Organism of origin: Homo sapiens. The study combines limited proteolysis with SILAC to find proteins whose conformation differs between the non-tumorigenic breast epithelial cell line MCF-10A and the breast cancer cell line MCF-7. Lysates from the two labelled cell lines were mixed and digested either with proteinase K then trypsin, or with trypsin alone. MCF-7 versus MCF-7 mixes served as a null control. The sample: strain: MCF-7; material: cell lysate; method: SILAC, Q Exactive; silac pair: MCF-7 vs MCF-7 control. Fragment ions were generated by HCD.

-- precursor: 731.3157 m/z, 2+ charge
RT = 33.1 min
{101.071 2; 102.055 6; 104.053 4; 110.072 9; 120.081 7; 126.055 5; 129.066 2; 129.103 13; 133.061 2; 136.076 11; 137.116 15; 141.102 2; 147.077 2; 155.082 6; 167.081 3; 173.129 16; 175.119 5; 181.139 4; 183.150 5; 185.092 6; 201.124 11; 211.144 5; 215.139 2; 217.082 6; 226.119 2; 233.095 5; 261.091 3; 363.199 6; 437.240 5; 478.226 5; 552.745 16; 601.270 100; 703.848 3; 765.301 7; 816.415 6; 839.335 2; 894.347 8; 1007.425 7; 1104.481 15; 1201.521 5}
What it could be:
  EMPPLEGDDDTSR (prob. 0.99)
Mods: none; Chemical formula: C58H92N16O26S; Monoisotopic mass: 1460.6089 Da; Explained intensity: 60%; Observed mass: 1460.617 Da; Residues the ladder does not order: E1-M2, G7-D9, T11-S12
Assigned peaks: 102.055 = a1, 104.053 = imm(M), 175.119 = y1, 183.150 = int PL-CO, 211.144 = int PL, 217.082 = int DT, 233.095 = a2, 261.091 = b2, 363.199 = y3, 437.240 = int PPLE, 478.226 = y4, 552.745 = y10^2+, 601.270 = y11^2+, 765.301 = y7, 894.347 = y8, 1007.425 = y9, 1104.481 = y10